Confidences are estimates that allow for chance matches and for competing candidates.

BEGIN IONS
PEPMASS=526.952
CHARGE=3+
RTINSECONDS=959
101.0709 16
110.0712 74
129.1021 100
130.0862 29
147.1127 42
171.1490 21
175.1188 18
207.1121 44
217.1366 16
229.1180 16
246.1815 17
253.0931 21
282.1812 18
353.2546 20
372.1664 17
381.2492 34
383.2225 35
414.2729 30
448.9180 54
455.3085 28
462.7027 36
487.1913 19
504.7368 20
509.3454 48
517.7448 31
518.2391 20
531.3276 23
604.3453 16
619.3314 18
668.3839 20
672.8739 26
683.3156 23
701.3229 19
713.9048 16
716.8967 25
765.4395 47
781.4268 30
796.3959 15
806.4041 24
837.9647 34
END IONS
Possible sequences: {"SFHDLTLPHANAKK": "99%"}
Mods: none
Chemical formula: C71H111N21O20
Monoisotopic mass: 1577.8314 Da
Explained intensity: 54%
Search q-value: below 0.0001
Organism: Akkermansia muciniphila
Precursor neutral mass: 1577.834 Da
Peak identities:
- y(1), 147.1127
- y(5), 531.3276
- y(6), 668.3839
- y(7), 765.4395
- y(7)²⁺, 383.2225
- y(11)²⁺, 604.3453
- y(12)²⁺, 672.8739
- y(12)³⁺, 448.9180
- b(3), 372.1664
- b(4), 487.1913
- b(6), 701.3229
- y(1)-H2O, 129.1021
- y(1)-NH3, 130.0862
- b(6)-H2O, 683.3156
- b(7)-H2O, 796.3959
- a(2), 207.1121
- internal PHANAK, 619.3314
- immonium H, 110.0712

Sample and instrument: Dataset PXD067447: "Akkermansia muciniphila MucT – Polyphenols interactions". Derived from Akkermansia muciniphila ATCC BAA-835. Sample conditions: strain: MucT (ATCC BAA-835); material: cells; medium: basal medium; treatment: vehicle control; time: 21 h. Digestion protease: trypsin. Measured on Orbitrap Exploris 480 (HCD).